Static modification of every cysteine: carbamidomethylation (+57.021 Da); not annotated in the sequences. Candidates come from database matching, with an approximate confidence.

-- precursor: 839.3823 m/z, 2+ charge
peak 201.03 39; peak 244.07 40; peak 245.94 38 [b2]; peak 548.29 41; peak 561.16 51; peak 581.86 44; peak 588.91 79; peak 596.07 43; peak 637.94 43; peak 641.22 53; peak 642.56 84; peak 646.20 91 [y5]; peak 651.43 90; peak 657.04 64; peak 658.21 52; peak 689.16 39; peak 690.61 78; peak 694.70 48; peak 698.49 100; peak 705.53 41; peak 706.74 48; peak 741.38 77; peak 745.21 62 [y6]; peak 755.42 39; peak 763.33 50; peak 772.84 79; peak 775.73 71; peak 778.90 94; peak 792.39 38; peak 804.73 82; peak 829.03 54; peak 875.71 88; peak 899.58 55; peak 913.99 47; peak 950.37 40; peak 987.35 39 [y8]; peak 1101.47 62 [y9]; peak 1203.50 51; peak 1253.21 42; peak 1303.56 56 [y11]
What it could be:
1) MNETTNELVENMPR, 0.90
Elemental formula: C67H112N20O26S2 | Matched intensity: 15% | Species: Trichodesmium erythraeum | Measured neutral mass: 1676.750 Da | Order not fixed by the main ion series: M1-N2, E7-L8, E10-R14

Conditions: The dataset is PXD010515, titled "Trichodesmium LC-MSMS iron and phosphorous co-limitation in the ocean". In terms of species, the sample is from Trichodesmium erythraeum IMS101. Digestion protease: trypsin. Spectra were acquired on Orbitrap Fusion. MS2 resolution: low (0.5 m/z tolerance).